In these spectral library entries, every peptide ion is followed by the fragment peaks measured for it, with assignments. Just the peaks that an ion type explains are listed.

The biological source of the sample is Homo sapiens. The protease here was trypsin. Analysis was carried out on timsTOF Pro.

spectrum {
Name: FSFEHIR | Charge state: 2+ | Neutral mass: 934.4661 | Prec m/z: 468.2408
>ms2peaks
788.405/100% [y6+] 771.380/18% [y6-NH3+] 770.388/10% [y6-H2O+] 701.373/69% [y5+] 684.352/3% [y5-NH3+] 683.366/4% [y5-H2O+] 554.304/54% [y4+] 537.276/6% [y4-NH3+] 536.299/15% [y4-H2O+] 501.209/8% [SFEH internal]
459.238/4% [prec-H2O++] 425.265/39% [y3+] 414.177/7% [FEH internal] 408.237/10% [y3-NH3+] 396.168/2% [FEH-H2O internal] 394.704/8% [y6++] 380.191/2% [EHI internal] 364.167/4% [b3-H2O+] 362.179/4% [EHI-H2O internal] 288.203/10% [y2+]
268.653/7% [y4-H2O++] 207.111/6% [a2+]
}
ID confidence: very strong